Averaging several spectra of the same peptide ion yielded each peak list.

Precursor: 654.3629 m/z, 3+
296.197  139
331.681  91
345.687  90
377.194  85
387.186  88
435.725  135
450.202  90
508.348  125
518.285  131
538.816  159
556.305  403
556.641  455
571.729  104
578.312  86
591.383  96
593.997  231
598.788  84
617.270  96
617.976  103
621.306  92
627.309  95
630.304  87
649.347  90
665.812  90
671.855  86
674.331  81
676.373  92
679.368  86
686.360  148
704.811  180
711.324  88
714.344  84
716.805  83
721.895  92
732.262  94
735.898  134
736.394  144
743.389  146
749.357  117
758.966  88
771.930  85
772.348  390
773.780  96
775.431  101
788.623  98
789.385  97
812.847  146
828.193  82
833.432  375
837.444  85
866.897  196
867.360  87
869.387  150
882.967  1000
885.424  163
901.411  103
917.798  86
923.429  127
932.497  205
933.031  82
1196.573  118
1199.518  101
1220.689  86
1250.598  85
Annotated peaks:
- 772.348: y6
- 885.424: y7
- 1196.573: y10
- 598.788: y10(2+)
- 833.432: y14(2+)
- 882.967: y15(2+)
- 932.497: y16(2+)
- 296.197: b3
- 508.348: b5
- 538.816: b10(2+)
Best match: PVVVLEKPDVIPEHNLY (very likely, 90%)
Modified residues: none
Chemical formula: C92H145N21O26
Monoisotopic mass: 1960.0670 Da
Cleavages seen: 7 of 16
Order not fixed by the main ion series: V4-L5, E6-K7, P8-V10, P12-Y17

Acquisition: Source species: Zea mays. Fragmented by CID.